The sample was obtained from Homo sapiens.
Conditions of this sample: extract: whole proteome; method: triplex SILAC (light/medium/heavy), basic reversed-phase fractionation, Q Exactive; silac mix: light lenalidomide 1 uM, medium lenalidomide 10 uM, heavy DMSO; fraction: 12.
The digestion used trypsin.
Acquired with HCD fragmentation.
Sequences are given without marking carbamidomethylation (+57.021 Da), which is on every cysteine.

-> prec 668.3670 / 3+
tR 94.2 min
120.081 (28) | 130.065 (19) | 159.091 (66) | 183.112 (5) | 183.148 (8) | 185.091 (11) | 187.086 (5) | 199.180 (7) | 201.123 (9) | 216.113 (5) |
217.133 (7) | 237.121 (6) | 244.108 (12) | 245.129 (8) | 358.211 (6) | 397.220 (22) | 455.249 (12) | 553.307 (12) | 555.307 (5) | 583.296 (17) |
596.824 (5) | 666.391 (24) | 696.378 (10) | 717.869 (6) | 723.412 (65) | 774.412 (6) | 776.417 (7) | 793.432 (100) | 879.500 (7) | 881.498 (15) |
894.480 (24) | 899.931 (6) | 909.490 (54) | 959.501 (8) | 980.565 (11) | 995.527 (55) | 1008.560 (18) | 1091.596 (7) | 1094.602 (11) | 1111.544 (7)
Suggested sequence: RVPEALGWVTTPLFNFR
Certainty: 0.99
PTMs: none | Molecular formula: C95H143N25O23 | Monoisotopic mass: 2002.0789 Da | Share of listed intensity explained: 84% | Cleavages seen: 9 of 16 | From protein: Phosphatidylinositol 4-phosphate 3-kinase C2 domain-containing subunit beta (PIK3C2B, O00750) | Organism: Homo sapiens | Precursor neutral mass: 2002.079 Da
Fragment annotation:
120.08 b2-NH3(2+)
159.09 immonium W
183.11 int(VT-H2O)
201.12 int(VT)
216.11 int(GW-CO)
244.11 int(GW)
358.21 int(PLF)
397.22 y6(2+)
455.25 b8(2+)
553.31 b5
555.31 b10(2+)
583.30 y4
596.82 b11-H2O(2+)
666.39 b6
696.38 y5
723.41 b7
793.43 y6
881.50 a8
894.48 y7
909.49 b8
980.57 a9
995.53 y8
1008.56 b9
1091.60 b10-H2O
1094.60 y9